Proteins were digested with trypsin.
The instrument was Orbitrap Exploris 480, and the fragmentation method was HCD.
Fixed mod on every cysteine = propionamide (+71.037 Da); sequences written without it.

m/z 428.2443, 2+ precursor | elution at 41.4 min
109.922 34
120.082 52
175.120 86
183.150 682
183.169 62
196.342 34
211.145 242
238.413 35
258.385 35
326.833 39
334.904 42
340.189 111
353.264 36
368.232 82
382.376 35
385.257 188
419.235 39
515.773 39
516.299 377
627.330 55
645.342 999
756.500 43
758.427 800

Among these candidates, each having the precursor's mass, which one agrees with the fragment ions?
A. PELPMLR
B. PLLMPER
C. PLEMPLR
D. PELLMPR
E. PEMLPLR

Answer: C (PLEMPLR). Matching the b and y ions to the spectrum gives 4 for A, 4 for B, 7 for C, 4 for D and 3 for E.

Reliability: confident
Interpreted peaks:
- 175.120: y1
- 385.257: y3
- 516.299: y4
- 645.342: y5
- 758.427: y6
- 211.145: b2
- 340.189: b3
- 368.232: y3-NH3
- 627.330: y5-H2O
- 183.150: a2
- 419.235: parent-H2O 2+